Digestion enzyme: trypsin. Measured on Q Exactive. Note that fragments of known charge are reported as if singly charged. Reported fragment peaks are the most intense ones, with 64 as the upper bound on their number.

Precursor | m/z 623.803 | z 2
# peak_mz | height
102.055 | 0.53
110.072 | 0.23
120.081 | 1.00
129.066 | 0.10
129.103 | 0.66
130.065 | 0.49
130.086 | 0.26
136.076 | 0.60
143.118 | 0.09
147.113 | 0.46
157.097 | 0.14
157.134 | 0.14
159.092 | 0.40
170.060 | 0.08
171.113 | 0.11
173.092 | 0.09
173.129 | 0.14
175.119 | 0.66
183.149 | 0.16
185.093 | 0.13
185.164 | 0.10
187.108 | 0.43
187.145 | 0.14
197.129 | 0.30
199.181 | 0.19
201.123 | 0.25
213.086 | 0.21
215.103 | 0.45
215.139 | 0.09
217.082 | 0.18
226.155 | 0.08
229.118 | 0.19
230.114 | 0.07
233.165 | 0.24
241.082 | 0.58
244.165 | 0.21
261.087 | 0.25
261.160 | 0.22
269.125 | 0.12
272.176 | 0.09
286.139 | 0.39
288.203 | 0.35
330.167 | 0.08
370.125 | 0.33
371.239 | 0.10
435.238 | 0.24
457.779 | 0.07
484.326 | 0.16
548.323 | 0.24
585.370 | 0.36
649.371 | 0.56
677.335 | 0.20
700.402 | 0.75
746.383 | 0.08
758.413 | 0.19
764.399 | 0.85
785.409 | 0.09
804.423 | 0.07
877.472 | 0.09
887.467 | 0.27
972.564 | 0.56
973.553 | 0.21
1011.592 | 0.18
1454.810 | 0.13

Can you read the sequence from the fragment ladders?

Neutral mass 1245.591 Da (precursor m/z 623.803, 2+).

The y ladder begins at 19.018 (water plus a proton) and is read from the C-terminus:
y1 175.119: +156.101 = R
y2 288.203: +113.084 = L/I
y3 435.238: +147.035 = M(+15.99)
y4 548.323: +113.085 = L/I
y5 649.371: +101.048 = T
y6 764.399: +115.028 = D
How far from the last y ion to MH+? 482.20 = an unread stretch

b series read N-terminus first; origin at a proton (1.007):
b ion 241.082: +240.075 = an unread stretch
b ion 370.125: +129.043 = E

b 370.125 plus y 764.399 differs from the neutral mass plus two protons by 113.08 = L/I

Partial sequence: <gap 240.075>ELDTLM(+15.99)LR. L stands for leucine or isoleucine, which have the same mass.

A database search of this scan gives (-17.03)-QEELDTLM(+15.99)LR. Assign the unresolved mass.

The gap of 240.075 is (-17.03)-QE, calculated 240.075.
The peptide's calculated mass is 1245.591 Da.

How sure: 0.99
Fragment annotation: {"Imm-E": 102.055, "y1": 175.119, "a2": 213.086, "b2": 241.082, "y2": 288.203, "int. LDT": 330.167, "b3": 370.125, "y3-CH4SO": 371.239, "y3": 435.238, "y4-CH4SO": 484.326, "y4": 548.323, "y5-CH4SO": 585.370, "y5": 649.371, "y6-CH4SO": 700.402, "y6-H2O": 746.383, "y6": 764.399}